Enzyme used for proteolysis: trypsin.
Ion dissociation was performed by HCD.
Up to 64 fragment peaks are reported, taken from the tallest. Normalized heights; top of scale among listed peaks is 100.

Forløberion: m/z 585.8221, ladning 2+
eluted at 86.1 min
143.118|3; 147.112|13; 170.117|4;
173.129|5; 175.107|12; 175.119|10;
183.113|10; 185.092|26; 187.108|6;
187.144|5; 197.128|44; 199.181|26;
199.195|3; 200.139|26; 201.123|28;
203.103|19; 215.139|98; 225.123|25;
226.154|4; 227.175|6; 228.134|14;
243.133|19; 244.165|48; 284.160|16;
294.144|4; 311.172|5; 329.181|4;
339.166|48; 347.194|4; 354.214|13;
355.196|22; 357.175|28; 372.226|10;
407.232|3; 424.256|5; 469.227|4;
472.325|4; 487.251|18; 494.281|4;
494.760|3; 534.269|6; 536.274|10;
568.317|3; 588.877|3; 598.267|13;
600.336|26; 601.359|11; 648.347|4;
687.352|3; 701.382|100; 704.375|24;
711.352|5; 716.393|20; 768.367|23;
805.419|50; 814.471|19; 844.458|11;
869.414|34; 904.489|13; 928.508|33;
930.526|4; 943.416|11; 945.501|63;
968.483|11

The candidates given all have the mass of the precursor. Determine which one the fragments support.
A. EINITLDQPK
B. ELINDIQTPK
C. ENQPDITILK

A, which is EINITLDQPK. Matched b and y ions per candidate: 10 for A, 5 for B and 1 for C.

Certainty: high, 99%
Interpreted peaks:
m/z 147.112: y1+
m/z 244.165: y2+
m/z 372.226: y3+
m/z 487.251: y4+
m/z 600.336: y5+
m/z 701.382: y6+
m/z 814.471: y7+
m/z 928.508: y8+
m/z 243.133: b2+
m/z 357.175: b3+
m/z 226.154: y2-H2O+
m/z 354.214: y3-H2O+
m/z 355.196: y3-NH3+
m/z 225.123: b2-H2O+
m/z 339.166: b3-H2O+
m/z 215.139: a2+
m/z 329.181: a3+
m/z 200.139: int(IN-CO)
m/z 228.134: int(IN)